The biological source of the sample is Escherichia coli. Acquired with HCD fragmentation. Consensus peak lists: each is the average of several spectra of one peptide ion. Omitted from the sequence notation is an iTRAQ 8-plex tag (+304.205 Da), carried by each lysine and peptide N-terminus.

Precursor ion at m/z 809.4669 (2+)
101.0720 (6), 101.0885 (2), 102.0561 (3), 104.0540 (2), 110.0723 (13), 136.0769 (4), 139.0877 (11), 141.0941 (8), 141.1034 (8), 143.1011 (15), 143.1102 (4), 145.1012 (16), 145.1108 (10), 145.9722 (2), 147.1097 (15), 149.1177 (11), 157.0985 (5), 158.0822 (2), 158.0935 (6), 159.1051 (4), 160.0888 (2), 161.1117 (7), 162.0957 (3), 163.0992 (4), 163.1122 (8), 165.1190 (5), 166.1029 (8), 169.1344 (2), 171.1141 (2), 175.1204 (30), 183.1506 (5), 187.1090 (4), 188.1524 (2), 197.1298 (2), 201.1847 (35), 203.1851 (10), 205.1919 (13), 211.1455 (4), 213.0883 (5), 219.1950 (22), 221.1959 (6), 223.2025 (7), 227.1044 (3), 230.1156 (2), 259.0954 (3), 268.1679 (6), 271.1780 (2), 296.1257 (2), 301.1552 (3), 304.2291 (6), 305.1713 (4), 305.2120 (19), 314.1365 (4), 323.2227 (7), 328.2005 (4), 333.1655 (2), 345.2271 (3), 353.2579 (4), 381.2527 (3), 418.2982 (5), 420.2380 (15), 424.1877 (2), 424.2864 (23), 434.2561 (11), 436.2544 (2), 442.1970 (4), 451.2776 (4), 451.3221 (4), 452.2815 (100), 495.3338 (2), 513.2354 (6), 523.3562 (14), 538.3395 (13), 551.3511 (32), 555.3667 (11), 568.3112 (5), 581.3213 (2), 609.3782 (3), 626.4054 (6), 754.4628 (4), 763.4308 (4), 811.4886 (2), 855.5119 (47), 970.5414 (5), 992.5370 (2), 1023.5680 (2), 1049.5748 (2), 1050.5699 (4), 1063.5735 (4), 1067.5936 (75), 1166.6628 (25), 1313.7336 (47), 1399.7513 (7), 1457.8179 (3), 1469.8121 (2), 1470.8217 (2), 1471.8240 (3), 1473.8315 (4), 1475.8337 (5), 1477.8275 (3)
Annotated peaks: y1 at 175.1204 | y3 at 345.2271 | y5 at 555.3667 | y6 at 626.4054 | y7 at 754.4628 | y8 at 855.5119 | y9 at 970.5414 | y10 at 1067.5936 | y11 at 1166.6628 | b1 at 452.2815 | b2 at 551.3511 | b4 at 763.4308 | b6 at 992.5370 | b7 at 1063.5735 | y1-NH3 at 158.0935 | y2-NH3 at 271.1780 | y3-NH3 at 328.2005 | y5-NH3 at 538.3395 | y6-NH3 at 609.3782 | y10-H2O at 1049.5748 | y10-NH3 at 1050.5699 | a1 at 424.2864 | a2 at 523.3562 | internal VP-CO at 169.1344 | internal LG at 171.1141 | internal PL-CO at 183.1506 | internal VP at 197.1298 | internal PL at 211.1455 | internal PD at 213.0883 | internal TQ at 230.1156 | internal PLG at 268.1679 | internal PDT-H2O at 296.1257 | internal TQA at 301.1552 | internal PDT at 314.1365 | internal PLGI at 381.2527 | internal PDTQ at 442.1970 | internal PDTQA at 513.2354 | imm. Q at 101.0720 | intact tag at 305.2120
Call: FVPDTQAPLGIR (confident, 99%)
Calculated monoisotopic mass: 1616.9193 Da | Share of listed intensity explained: 53% | Cleavages seen: 9 of 11 | Protein: Phenylalanine--tRNA ligase beta subunit (pheT, P07395) | Location: 576-587 | Taxon: Escherichia coli